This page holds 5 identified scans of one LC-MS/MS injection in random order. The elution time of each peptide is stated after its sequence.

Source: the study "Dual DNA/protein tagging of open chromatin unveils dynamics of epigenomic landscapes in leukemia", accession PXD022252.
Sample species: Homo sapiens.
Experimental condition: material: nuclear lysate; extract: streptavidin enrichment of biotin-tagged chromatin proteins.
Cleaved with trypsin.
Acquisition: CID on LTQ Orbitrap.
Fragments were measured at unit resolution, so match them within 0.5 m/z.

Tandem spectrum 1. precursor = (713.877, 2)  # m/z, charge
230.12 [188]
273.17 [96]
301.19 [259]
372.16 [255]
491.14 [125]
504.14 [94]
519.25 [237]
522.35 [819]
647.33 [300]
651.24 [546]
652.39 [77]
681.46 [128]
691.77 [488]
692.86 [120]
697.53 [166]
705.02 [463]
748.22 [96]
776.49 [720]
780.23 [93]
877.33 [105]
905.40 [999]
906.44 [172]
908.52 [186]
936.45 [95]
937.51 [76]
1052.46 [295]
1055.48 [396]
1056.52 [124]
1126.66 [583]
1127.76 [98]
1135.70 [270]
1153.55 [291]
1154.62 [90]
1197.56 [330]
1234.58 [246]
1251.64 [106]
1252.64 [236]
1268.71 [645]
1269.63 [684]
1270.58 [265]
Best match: (+229.16)-AAFQEEFTVR (99%)
Assigned peaks: y(4) at 522.35; y(5) at 651.24; y(6) at 780.23; y(7) at 908.52; y(8) at 1055.48; y(9) at 1126.66; b(1) at 301.19; b(2) at 372.16; b(3) at 519.25; b(4) at 647.33; b(5) at 776.49; b(6) at 905.40; b(7) at 1052.46; b(8) at 1153.55; b(9) at 1252.64; b(9)-H2O at 1234.58; a(1) at 273.17; precursor-H2O++ at 705.02; y(5) isotope at 652.39; b(6) isotope at 906.44; y(8) isotope at 1056.52; y(9) isotope at 1127.76; b(8) isotope at 1154.62
tR = 35.7 min

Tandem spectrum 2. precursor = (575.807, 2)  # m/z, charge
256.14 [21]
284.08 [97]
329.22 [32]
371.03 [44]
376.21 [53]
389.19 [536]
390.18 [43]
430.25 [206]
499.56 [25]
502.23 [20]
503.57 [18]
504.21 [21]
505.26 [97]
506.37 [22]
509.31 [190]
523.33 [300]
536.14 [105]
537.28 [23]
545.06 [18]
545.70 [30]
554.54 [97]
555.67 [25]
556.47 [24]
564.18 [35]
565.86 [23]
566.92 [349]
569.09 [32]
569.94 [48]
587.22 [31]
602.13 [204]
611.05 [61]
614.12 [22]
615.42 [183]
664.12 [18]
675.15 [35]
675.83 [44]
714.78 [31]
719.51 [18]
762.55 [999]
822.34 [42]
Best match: (+229.16)-VTGQFPWS (99%)
Assigned peaks: y(3) at 389.19; y(4) at 536.14; y(7) at 822.34; b(1) at 329.22; b(2) at 430.25; b(4) at 615.42; b(5) at 762.55; precursor-H2O++ at 566.92; y(3) isotope at 390.18; y(4) isotope at 537.28
tR = 57.4 min

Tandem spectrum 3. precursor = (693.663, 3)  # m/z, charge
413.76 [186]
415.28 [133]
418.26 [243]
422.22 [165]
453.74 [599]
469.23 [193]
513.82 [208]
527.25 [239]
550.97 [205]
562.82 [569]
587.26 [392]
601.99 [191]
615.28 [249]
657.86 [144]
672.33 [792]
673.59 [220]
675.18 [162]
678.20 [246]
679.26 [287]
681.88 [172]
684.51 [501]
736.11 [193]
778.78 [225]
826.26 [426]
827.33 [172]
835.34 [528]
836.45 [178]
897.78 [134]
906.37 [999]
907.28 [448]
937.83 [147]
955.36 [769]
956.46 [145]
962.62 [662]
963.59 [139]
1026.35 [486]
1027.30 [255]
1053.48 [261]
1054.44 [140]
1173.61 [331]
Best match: (+229.16)-GQSLGYAFAEFQEHEH (99%)
Assigned peaks: y(3) at 422.22; y(5) at 679.26; y(6) at 826.26; y(6)++ at 413.76; y(7) at 955.36; y(8) at 1026.35; y(8)++ at 513.82; y(9) at 1173.61; y(9)++ at 587.26; b(2) at 415.28; b(4) at 615.28; b(5) at 672.33; b(6) at 835.34; b(7) at 906.37; b(8) at 1053.48; b(8)++ at 527.25; b(9)++ at 562.82; b(14)++ at 897.78; b(15)++ at 962.62; y(6) isotope at 827.33; b(6) isotope at 836.45; b(7) isotope at 907.28; y(7) isotope at 956.46; y(8) isotope at 1027.30; b(8) isotope at 1054.44
tR = 50.8 min

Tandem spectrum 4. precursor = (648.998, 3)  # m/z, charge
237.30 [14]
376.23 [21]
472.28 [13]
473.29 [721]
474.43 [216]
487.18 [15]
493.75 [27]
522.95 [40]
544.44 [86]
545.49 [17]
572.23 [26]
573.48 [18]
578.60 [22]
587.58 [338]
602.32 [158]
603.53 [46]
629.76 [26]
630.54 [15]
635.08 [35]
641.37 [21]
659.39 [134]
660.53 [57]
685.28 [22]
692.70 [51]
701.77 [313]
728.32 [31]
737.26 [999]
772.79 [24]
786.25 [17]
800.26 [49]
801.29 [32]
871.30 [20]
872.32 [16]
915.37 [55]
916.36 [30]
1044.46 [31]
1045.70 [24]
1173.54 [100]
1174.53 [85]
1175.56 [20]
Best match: (+229.16)-NEEPSEEEIDAPK(+229.16) (99%)
Assigned peaks: y(1) at 376.23; y(3) at 544.44; y(4) at 659.39; b(3) at 602.32; b(6) at 915.37; b(7) at 1044.46; b(7)++ at 522.95; b(8) at 1173.54; b(8)++ at 587.58; b(10)++ at 701.77; y(4)-H2O at 641.37; b(2) or y(2) at 473.29; y(11)++ or b(11)++ at 737.26; y(3) isotope at 545.49; y(4) isotope at 660.53; b(6) isotope at 916.36; b(8) isotope at 1174.53
tR = 15.7 min

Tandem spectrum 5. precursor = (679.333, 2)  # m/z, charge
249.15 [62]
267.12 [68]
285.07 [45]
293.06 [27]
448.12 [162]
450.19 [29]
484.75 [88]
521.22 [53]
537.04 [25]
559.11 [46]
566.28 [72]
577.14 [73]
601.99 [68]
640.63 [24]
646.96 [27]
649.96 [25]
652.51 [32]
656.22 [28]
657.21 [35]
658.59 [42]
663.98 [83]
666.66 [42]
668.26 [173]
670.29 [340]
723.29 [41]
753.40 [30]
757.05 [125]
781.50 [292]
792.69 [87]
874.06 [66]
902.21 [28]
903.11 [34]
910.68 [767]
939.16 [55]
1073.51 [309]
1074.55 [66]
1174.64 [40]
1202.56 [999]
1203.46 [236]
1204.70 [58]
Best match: (+229.16)-GYAFIEYEH (99%)
Assigned peaks: y(2) at 285.07; y(3) at 448.12; y(4) at 577.14; b(2) at 450.19; b(3) at 521.22; b(4) at 668.26; b(5) at 781.50; b(7) at 1073.51; b(8) at 1202.56; y(2)-H2O at 267.12; y(4)-H2O at 559.11; a(5) at 753.40; a(8) at 1174.64; precursor-H2O++ at 670.29; b(7) isotope at 1074.55; b(8) isotope at 1203.46
tR = 33.5 min